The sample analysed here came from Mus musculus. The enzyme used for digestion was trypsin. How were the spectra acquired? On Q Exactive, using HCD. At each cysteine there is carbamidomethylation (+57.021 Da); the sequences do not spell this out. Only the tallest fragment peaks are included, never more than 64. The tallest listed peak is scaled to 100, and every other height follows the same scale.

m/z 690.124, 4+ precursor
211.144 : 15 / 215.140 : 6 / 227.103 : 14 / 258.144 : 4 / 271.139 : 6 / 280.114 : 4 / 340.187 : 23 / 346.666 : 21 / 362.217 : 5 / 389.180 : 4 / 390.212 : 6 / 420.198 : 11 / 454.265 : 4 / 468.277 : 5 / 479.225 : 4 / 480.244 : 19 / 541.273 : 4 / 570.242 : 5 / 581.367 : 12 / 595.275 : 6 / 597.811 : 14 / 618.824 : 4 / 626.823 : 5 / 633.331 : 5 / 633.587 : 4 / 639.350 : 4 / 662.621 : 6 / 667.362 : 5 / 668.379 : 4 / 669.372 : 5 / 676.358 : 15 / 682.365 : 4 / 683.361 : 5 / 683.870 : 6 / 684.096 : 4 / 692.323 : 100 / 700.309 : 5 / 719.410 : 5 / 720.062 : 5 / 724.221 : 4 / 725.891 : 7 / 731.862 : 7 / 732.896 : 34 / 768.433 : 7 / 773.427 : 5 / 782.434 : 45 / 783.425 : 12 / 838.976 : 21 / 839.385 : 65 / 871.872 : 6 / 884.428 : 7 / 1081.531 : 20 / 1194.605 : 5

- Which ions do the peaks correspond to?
  480.244 y4; 595.275 y5 +D; 692.323 y6 +P; 346.666 y6²⁺; 839.385 y7 +F; 420.198 y7²⁺; 1081.531 y8 +K[GG]; 541.273 y8²⁺; 1194.605 y9 +L; 597.811 y9²⁺; 211.144 b2 +LP; 340.187 b3 +E; 581.367 b5 +LK; 683.361 b12²⁺; 732.896 b13²⁺ +V; 782.434 b14²⁺ +V; 838.976 b15²⁺ +L; 258.144 y2-H2O; 773.427 b14-H2O²⁺; 227.103 PE internal; 362.217 K[GG]F-CO internal; 390.212 K[GG]F internal

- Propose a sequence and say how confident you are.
  LPELKPVDKESEVVLK[GG]FPDGFEK
Assignment confidence: confident, 99%

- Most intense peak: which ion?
  The peak at m/z 692.323 belongs to y6, i.e. the last 6 residues (PDGFEK), charge 1+.

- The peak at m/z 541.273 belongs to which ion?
  mz=541.273; ion=y8²⁺; description=the last 8 residues (KFPDGFEK), charge 2+